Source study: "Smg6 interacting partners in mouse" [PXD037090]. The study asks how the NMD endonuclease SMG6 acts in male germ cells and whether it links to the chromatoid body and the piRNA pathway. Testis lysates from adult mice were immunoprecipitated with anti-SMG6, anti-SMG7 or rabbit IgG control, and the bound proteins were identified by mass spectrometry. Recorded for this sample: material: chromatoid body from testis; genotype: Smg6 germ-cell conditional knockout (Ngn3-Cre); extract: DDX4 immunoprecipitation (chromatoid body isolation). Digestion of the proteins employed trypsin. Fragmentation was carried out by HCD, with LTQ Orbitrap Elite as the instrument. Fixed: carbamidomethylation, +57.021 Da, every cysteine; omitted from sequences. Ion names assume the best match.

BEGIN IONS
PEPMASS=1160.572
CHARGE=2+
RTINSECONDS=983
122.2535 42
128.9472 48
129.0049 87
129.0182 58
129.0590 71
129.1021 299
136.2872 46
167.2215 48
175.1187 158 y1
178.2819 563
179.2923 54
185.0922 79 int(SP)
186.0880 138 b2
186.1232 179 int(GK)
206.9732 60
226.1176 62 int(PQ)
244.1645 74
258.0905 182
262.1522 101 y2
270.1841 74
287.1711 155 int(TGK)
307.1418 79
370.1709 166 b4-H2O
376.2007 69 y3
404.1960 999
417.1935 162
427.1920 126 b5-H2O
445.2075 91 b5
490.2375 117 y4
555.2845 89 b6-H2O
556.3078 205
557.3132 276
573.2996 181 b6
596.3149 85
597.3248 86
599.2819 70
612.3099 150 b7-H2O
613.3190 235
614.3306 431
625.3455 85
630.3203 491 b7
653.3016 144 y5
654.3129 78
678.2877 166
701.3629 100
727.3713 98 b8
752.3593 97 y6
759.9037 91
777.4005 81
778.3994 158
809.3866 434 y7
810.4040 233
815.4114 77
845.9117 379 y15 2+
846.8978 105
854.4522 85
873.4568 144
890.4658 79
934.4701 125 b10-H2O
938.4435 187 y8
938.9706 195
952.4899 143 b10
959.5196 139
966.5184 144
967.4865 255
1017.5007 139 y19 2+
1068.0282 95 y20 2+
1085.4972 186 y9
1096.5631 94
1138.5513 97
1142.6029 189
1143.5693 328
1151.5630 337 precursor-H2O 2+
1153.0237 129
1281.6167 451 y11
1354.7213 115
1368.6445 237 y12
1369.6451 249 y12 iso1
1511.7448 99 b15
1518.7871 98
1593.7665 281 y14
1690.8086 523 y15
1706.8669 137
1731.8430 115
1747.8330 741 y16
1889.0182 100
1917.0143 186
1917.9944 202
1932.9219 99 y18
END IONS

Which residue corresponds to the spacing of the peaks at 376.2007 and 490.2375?
Here the gap is 114.0368, a match for asparagine (N) with its residue mass of 114.0429.

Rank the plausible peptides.
GQTTGKGPPQSPVFEGVYNNSR (99%)